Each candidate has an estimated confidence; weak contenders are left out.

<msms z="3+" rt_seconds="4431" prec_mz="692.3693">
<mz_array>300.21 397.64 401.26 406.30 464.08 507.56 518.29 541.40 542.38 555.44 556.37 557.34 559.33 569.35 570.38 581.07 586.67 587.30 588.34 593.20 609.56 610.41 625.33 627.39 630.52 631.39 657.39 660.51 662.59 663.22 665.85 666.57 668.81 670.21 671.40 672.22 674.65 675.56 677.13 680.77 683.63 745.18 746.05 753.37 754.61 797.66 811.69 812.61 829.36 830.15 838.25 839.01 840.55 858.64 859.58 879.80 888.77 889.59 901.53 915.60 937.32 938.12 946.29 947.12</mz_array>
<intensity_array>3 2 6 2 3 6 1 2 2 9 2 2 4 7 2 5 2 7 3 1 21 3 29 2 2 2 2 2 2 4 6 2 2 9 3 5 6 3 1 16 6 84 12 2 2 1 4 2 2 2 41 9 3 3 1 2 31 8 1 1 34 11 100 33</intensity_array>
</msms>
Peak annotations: 555.44 is y5, 683.63 is y6, 811.69 is y7, 507.56 is y9 2+, 581.07 is y10 2+, 609.56 is y11 2+, 745.18 is y14 2+, 888.77 is y16 2+, 946.29 is y17 2+, 300.21 is b3, 587.30 is b5, 858.64 is b8, 569.35 is b5-H2O, 670.21 is b6-H2O, 840.55 is b8-H2O, 838.25 is y15 2+ or b16 2+, 556.37 is y5 isotope, 570.38 is b5-H2O isotope, 588.34 is b5 isotope, 671.40 is b6-H2O isotope, 812.61 is y7 isotope, 859.58 is b8 isotope
Likeliest peptide: ALDTWTGLGFSDQKPGIIR 0.99
Error: +0.6 ppm | Matched intensity: 60% | Bonds covered: 9 of 18 | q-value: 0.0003 | Observed mass: 2074.086 Da | Residues the ladder does not order: A1-L2, T4-W5, T6-L8, S11-D12, P15-R19

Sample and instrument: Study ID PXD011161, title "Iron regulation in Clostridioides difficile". The specimen is from Clostridioides difficile 050-P50-2011. The study examines how Clostridioides difficile adapts to iron limitation and what role the ferric uptake regulator Fur plays, using transcriptomics, proteomics and metabolomics. Wild type and a fur mutant were grown in minimal medium with low (0.2 µM) or high (15 µM) iron and harvested in exponential phase. Experimental condition: material: cells (cytoplasmic proteome); genotype: wild type; treatment: high iron; dose: 15 µM iron; time: exponential growth phase; medium: Clostridium difficile minimal medium (CDMM). Proteolysis: trypsin. Tandem mass spectra were obtained on LTQ Orbitrap Elite by means of CID fragmentation. Expect fragment mass errors of up to 0.5 m/z.